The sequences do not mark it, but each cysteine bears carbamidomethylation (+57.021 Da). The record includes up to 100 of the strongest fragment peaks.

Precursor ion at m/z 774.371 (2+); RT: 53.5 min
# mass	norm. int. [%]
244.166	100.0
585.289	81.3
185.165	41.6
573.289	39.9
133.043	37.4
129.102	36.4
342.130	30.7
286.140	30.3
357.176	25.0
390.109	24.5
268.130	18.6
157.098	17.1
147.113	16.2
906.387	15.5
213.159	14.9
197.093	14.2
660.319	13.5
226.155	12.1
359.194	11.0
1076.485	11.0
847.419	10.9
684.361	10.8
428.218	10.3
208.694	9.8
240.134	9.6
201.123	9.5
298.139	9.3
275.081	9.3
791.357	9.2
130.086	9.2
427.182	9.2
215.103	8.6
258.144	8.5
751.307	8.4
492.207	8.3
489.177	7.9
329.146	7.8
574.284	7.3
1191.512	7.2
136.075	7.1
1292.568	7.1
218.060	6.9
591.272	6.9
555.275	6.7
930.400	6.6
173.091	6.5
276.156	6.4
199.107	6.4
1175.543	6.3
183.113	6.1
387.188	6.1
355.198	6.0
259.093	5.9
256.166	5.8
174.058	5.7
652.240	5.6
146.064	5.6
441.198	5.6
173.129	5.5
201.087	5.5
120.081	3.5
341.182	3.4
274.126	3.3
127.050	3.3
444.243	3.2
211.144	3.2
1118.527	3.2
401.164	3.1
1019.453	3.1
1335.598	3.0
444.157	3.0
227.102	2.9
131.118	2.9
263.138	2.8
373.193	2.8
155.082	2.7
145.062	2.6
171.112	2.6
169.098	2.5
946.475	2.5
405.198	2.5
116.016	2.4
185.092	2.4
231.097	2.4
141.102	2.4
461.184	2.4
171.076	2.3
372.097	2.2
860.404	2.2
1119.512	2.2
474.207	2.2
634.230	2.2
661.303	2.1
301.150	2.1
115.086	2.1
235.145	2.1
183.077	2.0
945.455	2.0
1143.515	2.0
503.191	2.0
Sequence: GVVTN[Deamidated]GLDMSPAEEK
How sure: high, 99%
Chemical formula: C64H106N16O26S
Theoretical neutral mass: 1546.7185 Da
Backbone bonds with an ion: 11 of 14
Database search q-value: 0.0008
Source protein: Neurofilament medium polypeptide (NEFM, A0ABI7YX24)
Residues: 773-787
Peaks accounted for:
  573.289 y5
  129.102 a2
  286.140 int N[Deamidated]GL
  157.098 b2
  147.113 y1
  906.387 y8
  660.319 y6
  1076.485 y10
  298.139 int PAE
  791.357 y7
  130.086 y1-NH3
  427.182 int PAEE
  258.144 y2-H2O
  1191.512 y11
  1292.568 y12
  555.275 y5-H2O
  276.156 y2
  387.188 y3-H2O
  256.166 b3
  401.164 int N[Deamidated]GLD
  405.198 y3

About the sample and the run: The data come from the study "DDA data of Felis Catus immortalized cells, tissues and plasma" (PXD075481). Taxon: Felis catus. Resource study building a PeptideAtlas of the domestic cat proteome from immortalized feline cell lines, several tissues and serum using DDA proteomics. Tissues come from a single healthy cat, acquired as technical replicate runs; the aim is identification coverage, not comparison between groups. The protease here was trypsin. Acquisition details: instrument Q Exactive HF, fragmentation HCD.